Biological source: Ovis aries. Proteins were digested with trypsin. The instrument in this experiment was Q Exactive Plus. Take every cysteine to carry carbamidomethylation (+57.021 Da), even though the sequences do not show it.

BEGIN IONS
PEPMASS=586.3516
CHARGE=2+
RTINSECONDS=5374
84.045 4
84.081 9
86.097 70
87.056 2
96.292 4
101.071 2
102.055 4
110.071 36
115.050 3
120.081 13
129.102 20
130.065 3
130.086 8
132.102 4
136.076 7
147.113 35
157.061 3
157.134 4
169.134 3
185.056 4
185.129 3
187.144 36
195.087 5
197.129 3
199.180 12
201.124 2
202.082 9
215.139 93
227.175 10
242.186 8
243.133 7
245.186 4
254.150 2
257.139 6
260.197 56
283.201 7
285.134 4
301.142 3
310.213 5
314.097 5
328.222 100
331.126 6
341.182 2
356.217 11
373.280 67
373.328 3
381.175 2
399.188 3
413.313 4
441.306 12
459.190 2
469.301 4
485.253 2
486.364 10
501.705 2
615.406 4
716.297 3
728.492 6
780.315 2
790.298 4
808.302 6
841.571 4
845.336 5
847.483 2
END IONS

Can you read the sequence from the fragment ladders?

Precursor m/z 586.3516, charge 2+, neutral mass 1170.689 Da.

y ladder, starting at 19.018 for water plus a proton, read from the C-terminus:
y1 147.113: +128.095 = K
y2 260.197: +113.084 = L/I
y3 373.280: +113.083 = L/I
y4 486.364: +113.084 = L/I
y5 615.406: +129.042 = E
y6 728.492: +113.086 = L/I
y7 841.571: +113.079 = L/I
Taking the last y ion from MH+ leaves 330.12 = a gap, left open

b series | from N-terminus | start H+ (1.007):
b2 202.082: +201.075 = a gap, perhaps N + S
b3 331.126: +129.044 = E

What the steps support is (201.075 Da)ELLELLLK; they leave the rest open. Mass does not tell L from I, so L stands for either.

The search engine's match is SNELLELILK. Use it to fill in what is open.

- SN: calculated 201.075, observed 201.075
Its calculated mass is 1170.686 Da, and the precursor gives 1170.689.

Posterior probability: 0.99
Assigned peaks: 84.045 (E-H2O immonium), 84.081 (K-NH3 immonium), 86.097 (L/I immonium), 87.056 (N immonium), 102.055 (E immonium), 129.102 (y1-H2O+), 130.086 (y1-NH3+), 147.113 (y1+), 185.056 (b2-NH3+), 202.082 (b2+), 242.186 (y2-H2O+), 260.197 (y2+), 314.097 (b3-NH3+), 331.126 (b3+), 356.217 (internal ELL), 373.280 (y3+), 469.301 (internal LLEL), 486.364 (y4+), 615.406 (y5+), 728.492 (y6+), 841.571 (y7+)